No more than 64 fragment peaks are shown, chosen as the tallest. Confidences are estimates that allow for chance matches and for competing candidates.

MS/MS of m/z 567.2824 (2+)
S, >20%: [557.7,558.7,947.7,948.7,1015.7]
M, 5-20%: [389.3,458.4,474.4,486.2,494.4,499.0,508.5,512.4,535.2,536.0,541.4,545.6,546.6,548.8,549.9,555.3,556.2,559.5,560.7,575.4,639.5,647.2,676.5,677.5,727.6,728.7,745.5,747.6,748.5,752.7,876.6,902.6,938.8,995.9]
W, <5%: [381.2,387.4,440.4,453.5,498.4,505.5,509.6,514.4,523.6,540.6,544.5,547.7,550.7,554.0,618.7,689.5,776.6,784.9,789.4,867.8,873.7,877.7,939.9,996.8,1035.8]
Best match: SVAEATWGANK [almost certain]
Elemental formula: C49H76N14O17
Calculated monoisotopic mass: 1132.5513 Da
Matched intensity: 48%
Backbone bonds with an ion: 7 of 10
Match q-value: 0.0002
Order not shown by the fragments: S1-V2, G8-A9, N10-K11
Marked peaks: b(4) (387.4), y(4) (389.3), b(5)-H2O (440.4), b(5) (458.4), y(9)^2+ (474.4), b(6)-H2O (541.4), precursor-H2O^2+ (558.7), y(5) (575.4), y(6) (676.5), y(6) isotope (677.5), b(7)-H2O (727.6), b(7) (745.5), y(7) (747.6), y(7) isotope (748.5), b(9) (873.7), y(8) (876.6), y(8) isotope (877.7), y(9) (947.7), y(9) isotope (948.7)

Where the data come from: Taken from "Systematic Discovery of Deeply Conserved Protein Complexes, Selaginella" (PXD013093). Origin (species): Selaginella moellendorffii. Conditions of this sample: run type: fraction series; material: green tissue; extract: native protein extract, size exclusion chromatography; fraction: SEC fraction 23. The protease here was trypsin. Measurements were performed with Orbitrap Fusion Lumos as the instrument. Fragment tolerance: 0.5 m/z.